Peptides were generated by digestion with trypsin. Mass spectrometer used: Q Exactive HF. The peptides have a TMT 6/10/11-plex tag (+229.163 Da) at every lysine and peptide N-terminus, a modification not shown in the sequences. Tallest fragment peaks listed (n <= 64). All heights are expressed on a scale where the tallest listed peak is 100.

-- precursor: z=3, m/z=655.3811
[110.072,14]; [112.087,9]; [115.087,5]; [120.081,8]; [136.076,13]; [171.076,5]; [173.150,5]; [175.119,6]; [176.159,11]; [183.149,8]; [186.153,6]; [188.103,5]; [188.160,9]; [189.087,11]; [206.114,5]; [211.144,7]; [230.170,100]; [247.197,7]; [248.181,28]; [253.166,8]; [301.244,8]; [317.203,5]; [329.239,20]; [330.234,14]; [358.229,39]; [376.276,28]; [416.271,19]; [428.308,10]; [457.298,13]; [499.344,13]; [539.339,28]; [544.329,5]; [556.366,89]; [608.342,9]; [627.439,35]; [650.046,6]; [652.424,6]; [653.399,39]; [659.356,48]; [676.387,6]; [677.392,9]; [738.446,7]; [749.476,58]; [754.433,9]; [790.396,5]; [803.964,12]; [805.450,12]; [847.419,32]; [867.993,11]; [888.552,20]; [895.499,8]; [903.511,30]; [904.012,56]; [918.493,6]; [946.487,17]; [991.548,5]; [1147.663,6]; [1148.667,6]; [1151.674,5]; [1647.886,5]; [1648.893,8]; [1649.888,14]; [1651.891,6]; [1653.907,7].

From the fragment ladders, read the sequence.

The precursor has m/z 655.3811 and charge 3+, which gives a neutral mass of 1963.121 Da.

y-ion ladder, read starting at the C-terminus, from H2O plus a proton (19.018):
y1 376.276: +357.258 = K(+229.16)
y2 539.339: +163.063 = Y
y3 652.424: +113.085 = L/I
y4 749.476: +97.052 = P
Remainder from the last y ion to MH+: 1214.65 = a gap, not read here

From the N-terminus, the b series, with one proton (1.007) as its origin:
b1 358.229: +357.222 = Q with the terminal +229.16
b2 457.298: +99.069 = V
b3 544.329: +87.031 = S
b4 659.356: +115.027 = D
b5 790.396: +131.040 = M
b6 847.419: +57.023 = G
b7 946.487: +99.068 = V

Between the cleavages of b 946.487 and y 749.476, by the precursor mass: 269.17 = maybe L/I + R; order not shown

Combined: QVSDMGV[gap 269.17]PLYK. These steps give only the mass of each gap. L = Leu or Ile.

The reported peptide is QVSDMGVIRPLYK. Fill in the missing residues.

269.17: IR, 269.185 by calculation
The whole peptide comes to 1963.133 Da, against 1963.121 measured.

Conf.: 0.99
Fragment annotation: y(1) = 376.276, y(2) = 539.339, y(3) = 652.424, y(4) = 749.476, y(9)^2 = 653.399, y(11)^2 = 754.433, y(12)^2 = 803.964, b(1) = 358.229, b(2) = 457.298, b(3) = 544.329, b(4) = 659.356, b(5) = 790.396, b(6) = 847.419, b(7) = 946.487, b(9)^2 = 608.342, y(5)-NH3 = 888.552, a(1) = 330.234, a(7) = 918.493, immonium R-NH3 = 112.087, immonium Y = 136.076, intact tag = 230.170